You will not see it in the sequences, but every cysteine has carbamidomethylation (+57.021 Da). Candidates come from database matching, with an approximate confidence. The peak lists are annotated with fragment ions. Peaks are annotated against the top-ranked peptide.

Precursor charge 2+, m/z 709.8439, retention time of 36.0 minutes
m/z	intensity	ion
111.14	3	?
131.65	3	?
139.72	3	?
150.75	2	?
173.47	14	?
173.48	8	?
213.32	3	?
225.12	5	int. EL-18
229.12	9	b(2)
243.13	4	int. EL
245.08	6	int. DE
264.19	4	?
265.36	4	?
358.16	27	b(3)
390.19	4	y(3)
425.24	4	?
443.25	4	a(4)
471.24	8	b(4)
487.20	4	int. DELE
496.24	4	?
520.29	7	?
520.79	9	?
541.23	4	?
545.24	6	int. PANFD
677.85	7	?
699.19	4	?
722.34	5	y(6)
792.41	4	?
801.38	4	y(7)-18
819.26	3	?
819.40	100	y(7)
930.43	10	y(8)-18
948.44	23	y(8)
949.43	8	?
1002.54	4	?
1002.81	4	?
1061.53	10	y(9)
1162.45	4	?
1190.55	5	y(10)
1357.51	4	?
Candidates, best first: {"LDELEPANFDQK": 0.99}
Modified residues: none; Theoretical neutral mass: 1417.6725 Da; Intensity explained: 67%; Bond coverage: 6 of 11; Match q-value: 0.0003; Protein match: Hsp60-like protein (mcp60, B6JVZ9); Protein's organism: Schizosaccharomyces japonicus; Neutral mass: 1417.673 Da; Residues whose order the peaks leave open: L1-D2, A7-F9, D10-K12

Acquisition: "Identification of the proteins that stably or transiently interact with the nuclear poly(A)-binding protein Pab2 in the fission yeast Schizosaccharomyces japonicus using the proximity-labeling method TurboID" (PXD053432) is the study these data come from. Biological source: Schizosaccharomyces japonicus. Cells lysed in RIPA buffer; biotinylated proteins captured on streptavidin beads, trypsin-digested, desalted on SOLAµ plates; label-free nanoLC-MS/MS (Easy-nLC 1200, 60-min C18 gradient) on Orbitrap Fusion; MaxQuant search. Recorded for this sample: material: vegetative cells; genotype: Pab2-TurboID fusion; treatment: bait: Pab2-TurboID proximity labeling; extract: streptavidin enrichment of biotinylated proteins. Proteolytic enzyme: trypsin. Measured on Orbitrap Fusion (HCD).